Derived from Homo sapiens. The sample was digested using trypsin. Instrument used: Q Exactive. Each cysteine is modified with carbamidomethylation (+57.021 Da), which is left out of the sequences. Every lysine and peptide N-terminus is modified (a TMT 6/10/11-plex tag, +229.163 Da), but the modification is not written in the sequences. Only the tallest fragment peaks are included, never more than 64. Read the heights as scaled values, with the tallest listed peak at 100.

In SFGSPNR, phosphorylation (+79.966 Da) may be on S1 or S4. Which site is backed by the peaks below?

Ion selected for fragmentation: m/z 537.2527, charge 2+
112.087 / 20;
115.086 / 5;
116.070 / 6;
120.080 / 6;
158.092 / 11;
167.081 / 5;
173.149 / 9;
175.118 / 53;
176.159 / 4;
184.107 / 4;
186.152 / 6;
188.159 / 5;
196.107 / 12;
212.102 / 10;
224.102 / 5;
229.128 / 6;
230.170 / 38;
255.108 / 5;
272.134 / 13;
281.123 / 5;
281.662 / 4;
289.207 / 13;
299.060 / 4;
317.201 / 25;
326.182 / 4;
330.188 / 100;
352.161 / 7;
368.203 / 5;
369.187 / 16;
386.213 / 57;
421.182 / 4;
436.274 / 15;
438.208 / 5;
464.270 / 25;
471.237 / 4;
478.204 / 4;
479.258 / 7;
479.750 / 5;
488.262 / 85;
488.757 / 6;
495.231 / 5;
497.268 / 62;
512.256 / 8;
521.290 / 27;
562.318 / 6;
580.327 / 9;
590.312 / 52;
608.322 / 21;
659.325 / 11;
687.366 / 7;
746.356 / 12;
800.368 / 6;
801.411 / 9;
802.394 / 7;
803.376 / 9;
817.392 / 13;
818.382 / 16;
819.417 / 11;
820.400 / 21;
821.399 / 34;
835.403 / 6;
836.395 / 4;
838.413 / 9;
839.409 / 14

b1 at 317.201, b2 at 464.270 and b3 at 521.290: consistent with S4, not with S1. The position is S4, as in SFGS(+79.97)PNR.

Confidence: 99%
Explained peaks: 112.087 imm(R-NH3); 120.080 imm(F); 158.092 y1-NH3; 175.118 y1; 184.107 internal-PN-CO; 212.102 internal-PN; 230.170 intact tag; 272.134 y2-NH3; 289.207 a1; 317.201 b1; 368.203 y3-H2O; 369.187 y3-NH3; 386.213 y3; 436.274 a2; 464.270 b2; 488.262 parent-H3PO4++; 512.256 y5-H3PO4; 521.290 b3; 590.312 b4-H3PO4; 659.325 y6-H3PO4; 687.366 b5-H3PO4; 801.411 b6-H3PO4